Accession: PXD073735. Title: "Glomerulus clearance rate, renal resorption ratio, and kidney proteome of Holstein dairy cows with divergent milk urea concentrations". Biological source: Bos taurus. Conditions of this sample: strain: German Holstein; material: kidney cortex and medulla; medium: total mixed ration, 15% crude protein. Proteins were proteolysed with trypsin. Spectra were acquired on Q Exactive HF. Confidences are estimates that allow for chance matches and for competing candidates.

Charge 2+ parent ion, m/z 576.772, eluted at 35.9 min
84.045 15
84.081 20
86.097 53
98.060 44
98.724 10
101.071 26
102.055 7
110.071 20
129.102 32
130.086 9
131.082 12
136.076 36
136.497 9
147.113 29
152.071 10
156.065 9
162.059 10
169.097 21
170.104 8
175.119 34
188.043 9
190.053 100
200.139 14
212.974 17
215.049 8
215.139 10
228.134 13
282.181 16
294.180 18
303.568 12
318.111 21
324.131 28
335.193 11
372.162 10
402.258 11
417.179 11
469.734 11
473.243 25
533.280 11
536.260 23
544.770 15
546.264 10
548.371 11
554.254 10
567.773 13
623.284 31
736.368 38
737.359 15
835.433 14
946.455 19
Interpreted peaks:
  84.05 imm(Q-NH3)
  84.08 imm(K-NH3)
  86.10 imm(L/I)
  101.07 imm(Q)
  129.10 y1-H2O
  130.09 y1-NH3
  147.11 y1
  162.06 a1
  190.05 b1
  318.11 b2
  335.19 y3
  417.18 b3
  473.24 y8-H2O^2+
  567.77 parent-H2O^2+
  623.28 y5
  736.37 y6
  835.43 y7
  946.46 y8-NH3
Rank 1: (+42.01)-M(+15.99)QVLNC(+71.04)STK (almost certain)
Calculated monoisotopic mass: 1151.5315 Da; Bond coverage: 6 of 8; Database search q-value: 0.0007; Precursor neutral mass: 1151.529 Da